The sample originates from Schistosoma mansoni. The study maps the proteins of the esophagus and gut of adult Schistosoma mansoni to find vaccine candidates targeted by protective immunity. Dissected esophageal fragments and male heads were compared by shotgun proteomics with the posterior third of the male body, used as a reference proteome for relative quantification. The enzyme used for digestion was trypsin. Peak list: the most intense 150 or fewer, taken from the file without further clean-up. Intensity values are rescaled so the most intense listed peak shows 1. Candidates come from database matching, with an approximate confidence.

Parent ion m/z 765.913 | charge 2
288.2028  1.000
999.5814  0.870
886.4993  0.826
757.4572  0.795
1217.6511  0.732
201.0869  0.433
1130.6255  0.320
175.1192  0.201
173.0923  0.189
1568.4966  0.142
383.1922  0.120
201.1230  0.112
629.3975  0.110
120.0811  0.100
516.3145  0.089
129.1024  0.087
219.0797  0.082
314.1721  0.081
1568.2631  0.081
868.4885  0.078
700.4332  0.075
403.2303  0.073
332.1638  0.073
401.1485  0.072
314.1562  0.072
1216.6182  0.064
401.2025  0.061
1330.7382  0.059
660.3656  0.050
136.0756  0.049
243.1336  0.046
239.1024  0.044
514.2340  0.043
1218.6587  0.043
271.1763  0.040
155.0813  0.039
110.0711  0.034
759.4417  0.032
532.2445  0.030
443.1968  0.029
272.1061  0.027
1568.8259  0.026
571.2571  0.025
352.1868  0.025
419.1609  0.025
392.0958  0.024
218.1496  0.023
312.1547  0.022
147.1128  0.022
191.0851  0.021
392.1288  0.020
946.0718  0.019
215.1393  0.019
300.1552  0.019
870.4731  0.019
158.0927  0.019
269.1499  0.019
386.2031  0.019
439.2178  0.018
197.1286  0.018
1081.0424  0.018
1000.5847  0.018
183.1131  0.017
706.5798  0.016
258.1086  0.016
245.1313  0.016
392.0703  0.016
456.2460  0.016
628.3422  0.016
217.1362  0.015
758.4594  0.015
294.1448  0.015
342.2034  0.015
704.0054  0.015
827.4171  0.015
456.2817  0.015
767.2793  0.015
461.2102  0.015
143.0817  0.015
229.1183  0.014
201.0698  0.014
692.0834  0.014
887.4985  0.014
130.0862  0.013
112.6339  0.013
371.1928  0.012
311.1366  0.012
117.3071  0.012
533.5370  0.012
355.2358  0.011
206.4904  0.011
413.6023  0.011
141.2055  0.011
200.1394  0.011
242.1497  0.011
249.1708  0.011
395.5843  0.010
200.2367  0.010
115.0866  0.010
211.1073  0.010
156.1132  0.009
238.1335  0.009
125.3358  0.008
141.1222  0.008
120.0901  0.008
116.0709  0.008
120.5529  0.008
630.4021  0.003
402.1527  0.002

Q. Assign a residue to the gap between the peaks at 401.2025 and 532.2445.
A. Gap: 131.0420 | Match: methionine (M) | Residue mass: 131.0405

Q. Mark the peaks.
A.
- y1+, 175.12
- y2+, 288.20
- y3+, 403.23
- y4+, 516.31
- y5+, 629.40
- y6+, 700.43
- y7+, 757.46
- y8+, 886.50
- y9+, 999.58
- y10+, 1130.63
- y11+, 1217.65
- y12+, 1330.74
- b2+, 201.09
- b3+, 314.17
- b4+, 401.20
- b5+, 532.24
- y1-NH3+, 158.09
- y2-NH3+, 271.18
- y3-NH3+, 386.20
- y8-H2O+, 868.49
- b4-H2O+, 383.19
- b5-H2O+, 514.23
- a2+, 173.09
- internal IS-H2O, 183.11
- internal SM-CO, 191.09
- internal SM-H2O, 201.07
- internal IS, 201.12
- internal EI-CO, 215.14
- internal ML-CO, 217.14
- internal SM, 219.08
- internal LD, 229.12
- internal GAI, 242.15
- internal EI, 243.13
- internal ML, 245.13
- internal EGA, 258.11
- internal LEG, 300.16
- internal ISM, 332.16
- internal ILD, 342.20
- internal GAIL, 355.24
- internal LEGA, 371.19
- y5+ M+1, 630.40
- y7+ M+1, 758.46
- y8+ M+1, 887.50
- y9+ M+1, 1000.58
- y11+ M+1, 1218.66

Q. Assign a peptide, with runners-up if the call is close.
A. AEISMLEGAILDIR
P(correct): 0.99

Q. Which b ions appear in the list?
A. b2, b3, b4 and b5.

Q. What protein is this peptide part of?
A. Glutathione S-transferase class-mu 26 kDa isozyme (Smp_102070, P35661), residues 90 to 103 (other genes whose proteins hold it: 1).

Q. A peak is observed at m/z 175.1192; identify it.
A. m/z: 175.1192 | Ion: y1+ | Description: the last residue (R), charge 1+

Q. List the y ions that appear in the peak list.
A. y1, y2, y3, y4, y5, y6, y7, y8, y9, y10, y11 and y12.